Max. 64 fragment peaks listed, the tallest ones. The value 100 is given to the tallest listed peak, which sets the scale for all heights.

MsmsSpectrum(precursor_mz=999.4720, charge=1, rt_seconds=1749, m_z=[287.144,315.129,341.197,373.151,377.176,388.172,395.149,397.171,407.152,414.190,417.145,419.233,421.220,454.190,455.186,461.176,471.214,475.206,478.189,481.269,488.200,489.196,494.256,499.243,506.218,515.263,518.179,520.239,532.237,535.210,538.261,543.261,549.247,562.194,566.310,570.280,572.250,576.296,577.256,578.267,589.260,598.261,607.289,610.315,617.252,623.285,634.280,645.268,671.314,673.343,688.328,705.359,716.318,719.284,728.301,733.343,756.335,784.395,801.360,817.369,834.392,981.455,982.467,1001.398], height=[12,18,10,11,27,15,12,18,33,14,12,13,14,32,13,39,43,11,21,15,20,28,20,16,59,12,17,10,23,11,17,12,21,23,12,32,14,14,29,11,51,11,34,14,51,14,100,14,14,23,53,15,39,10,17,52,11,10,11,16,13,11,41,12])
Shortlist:
- VYNEAGVTF | confident
Mods: none; Calculated monoisotopic mass: 998.4709 Da; Mass error: -6.2 ppm; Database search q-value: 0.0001; Protein: Glutamate dehydrogenase 1, mitochondrial (GLUD1, P00367); Residues: 549-557; Observed mass: 998.465 Da
Annotation: int. NEA (315.129), b3 (377.176), int. YNE (407.152), int. YNEA (478.189), b4-NH3 (489.196), y5 (494.256), b4 (506.218), b5 (577.256), b5 isotope (578.267), b6-NH3 (617.252), b6 (634.280), a7 (705.359), b7-NH3 (716.318), b7 (733.343), b8-NH3 (817.369), b8 (834.392), precursor-H2O (981.455)

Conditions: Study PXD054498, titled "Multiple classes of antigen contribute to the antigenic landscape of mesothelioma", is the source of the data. Source organism: Homo sapiens. Conditions of this sample: material: pleural effusion cells; clinical group: epithelioid malignant pleural mesothelioma; extract: HLA class I peptides (W6/32 immunoprecipitation). No protease was added before measurement. The measurements were made on Bruker Daltonics timsTOF series.